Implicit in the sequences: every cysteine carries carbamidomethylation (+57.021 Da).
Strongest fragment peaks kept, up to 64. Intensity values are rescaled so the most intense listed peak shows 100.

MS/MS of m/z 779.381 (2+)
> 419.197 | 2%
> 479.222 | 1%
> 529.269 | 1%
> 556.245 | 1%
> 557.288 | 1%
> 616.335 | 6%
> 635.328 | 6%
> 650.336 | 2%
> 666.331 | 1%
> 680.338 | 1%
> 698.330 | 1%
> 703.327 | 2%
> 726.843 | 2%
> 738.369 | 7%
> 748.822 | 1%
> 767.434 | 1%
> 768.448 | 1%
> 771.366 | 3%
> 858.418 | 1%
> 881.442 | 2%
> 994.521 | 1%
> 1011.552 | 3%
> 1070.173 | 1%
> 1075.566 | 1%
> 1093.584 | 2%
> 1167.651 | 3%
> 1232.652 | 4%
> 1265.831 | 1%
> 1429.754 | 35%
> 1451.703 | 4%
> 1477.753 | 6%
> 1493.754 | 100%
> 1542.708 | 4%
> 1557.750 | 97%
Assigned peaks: {"419.197": "b3 +FDR", "1075.566": "y9-CH4SO", "1557.750": "prec"}
Interpretation: FDRPFM[+15.9949]VIVM[+15.9949]DR (tentative)
Neutral mass: 1556.747 Da

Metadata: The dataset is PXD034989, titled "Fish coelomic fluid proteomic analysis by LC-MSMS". Proteolytic enzyme: trypsin. Tandem mass spectra were obtained on timsTOF Pro.